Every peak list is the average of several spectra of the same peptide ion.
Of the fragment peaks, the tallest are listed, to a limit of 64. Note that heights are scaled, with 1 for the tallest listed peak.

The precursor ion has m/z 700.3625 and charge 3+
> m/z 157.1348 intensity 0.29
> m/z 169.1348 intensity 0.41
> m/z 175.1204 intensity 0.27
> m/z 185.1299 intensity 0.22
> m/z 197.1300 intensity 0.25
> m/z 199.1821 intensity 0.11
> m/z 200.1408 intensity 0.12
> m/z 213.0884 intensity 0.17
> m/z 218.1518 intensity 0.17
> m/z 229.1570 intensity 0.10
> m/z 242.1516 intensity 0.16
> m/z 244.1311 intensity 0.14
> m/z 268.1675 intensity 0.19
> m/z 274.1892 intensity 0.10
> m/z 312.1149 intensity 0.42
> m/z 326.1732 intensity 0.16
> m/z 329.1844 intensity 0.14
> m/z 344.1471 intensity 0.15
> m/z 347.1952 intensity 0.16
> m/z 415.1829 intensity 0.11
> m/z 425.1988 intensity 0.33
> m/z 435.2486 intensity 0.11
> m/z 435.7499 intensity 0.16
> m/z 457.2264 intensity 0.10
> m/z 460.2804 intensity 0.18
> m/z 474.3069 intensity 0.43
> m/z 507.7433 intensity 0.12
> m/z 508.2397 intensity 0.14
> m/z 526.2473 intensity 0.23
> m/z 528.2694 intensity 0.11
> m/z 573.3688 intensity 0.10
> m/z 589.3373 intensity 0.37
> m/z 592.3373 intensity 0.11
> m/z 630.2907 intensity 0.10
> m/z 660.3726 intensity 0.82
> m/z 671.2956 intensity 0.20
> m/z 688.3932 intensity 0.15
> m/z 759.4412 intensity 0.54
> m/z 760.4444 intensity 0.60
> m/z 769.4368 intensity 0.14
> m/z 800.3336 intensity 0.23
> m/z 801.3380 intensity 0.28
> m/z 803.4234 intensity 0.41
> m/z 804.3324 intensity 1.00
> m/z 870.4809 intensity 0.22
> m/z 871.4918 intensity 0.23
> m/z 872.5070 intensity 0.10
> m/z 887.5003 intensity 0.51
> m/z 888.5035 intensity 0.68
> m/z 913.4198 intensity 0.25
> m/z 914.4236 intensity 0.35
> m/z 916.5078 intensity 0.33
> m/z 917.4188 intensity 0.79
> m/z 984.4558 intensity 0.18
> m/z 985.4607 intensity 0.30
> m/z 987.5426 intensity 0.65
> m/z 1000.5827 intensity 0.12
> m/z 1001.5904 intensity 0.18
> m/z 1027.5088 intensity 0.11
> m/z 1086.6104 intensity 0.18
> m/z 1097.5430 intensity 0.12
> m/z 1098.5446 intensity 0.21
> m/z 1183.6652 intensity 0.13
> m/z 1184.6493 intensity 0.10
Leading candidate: [+42.0106]-MHITYDLPVAIDDIIEAK - confident, 99%
Calculated monoisotopic mass: 2098.0656 Da | Intensity explained: 18% | From protein: L-threonine dehydratase catabolic TdcB (tdcB, P0AGF6) | Location: 1-18 | Organism: Escherichia coli | Stretches of unproven order: M1-L7, A17-K18
Fragment ions:
m/z 200.1408: y2-18
m/z 218.1518: y2
m/z 329.1844: y3-18
m/z 347.1952: y3
m/z 460.2804: y4
m/z 573.3688: y5
m/z 592.3373: y11^2
m/z 688.3932: y6
m/z 803.4234: y7
m/z 916.5078: y8
m/z 987.5426: y9
m/z 1086.6104: y10
m/z 1183.6652: y11
m/z 1184.6493: y11 13C

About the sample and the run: The material is from Escherichia coli. Acquired with HCD fragmentation.